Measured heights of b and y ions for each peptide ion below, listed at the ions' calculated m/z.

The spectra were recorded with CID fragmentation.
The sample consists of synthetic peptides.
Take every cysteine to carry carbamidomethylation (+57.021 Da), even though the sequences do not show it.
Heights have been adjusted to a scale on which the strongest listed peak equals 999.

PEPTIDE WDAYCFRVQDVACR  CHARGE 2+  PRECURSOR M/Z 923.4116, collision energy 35
505.2551	240	y_4
620.2820	20	y_5
737.3399	10	y_11 2+
748.3406	10	y_6
772.8585	999	y_12 2+
847.4091	30	y_7
999.4141	10	b_7
1226.5411	20	b_9
1341.5681	290	b_10
1440.6365	20	b_11
1671.7042	10	b_13

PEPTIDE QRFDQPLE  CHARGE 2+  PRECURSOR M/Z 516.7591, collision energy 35
148.0604	30	y_1
261.1445	20	y_2
285.1670	30	b_2
338.1641	10	b_5 2+
358.1973	649	y_3
386.6905	320	b_6 2+
432.2354	20	b_3
443.2325	999	b_7 2+
452.7298	30	y_7 2+
486.2558	80	y_4
547.2623	80	b_4
675.3209	669	b_5
748.3512	30	y_6
885.4577	190	b_7

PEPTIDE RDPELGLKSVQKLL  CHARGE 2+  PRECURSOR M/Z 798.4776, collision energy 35
272.1353	250	b_2
373.2809	30	y_3
498.2307	80	b_4
498.7773	20	b_9 2+
501.3395	20	y_4
611.3148	70	b_5
612.3408	50	b_11 2+
668.3362	70	b_6
676.3882	460	b_12 2+
687.4399	60	y_6
720.4271	10	y_13 2+
732.9303	999	b_13 2+
781.4203	200	b_7
815.5349	40	y_7
909.5153	170	b_8
928.6190	10	y_8
985.6404	30	y_9
996.5472	20	b_9
1095.6157	110	b_10
1098.7245	40	y_10
1223.6743	90	b_11
1324.8198	420	y_12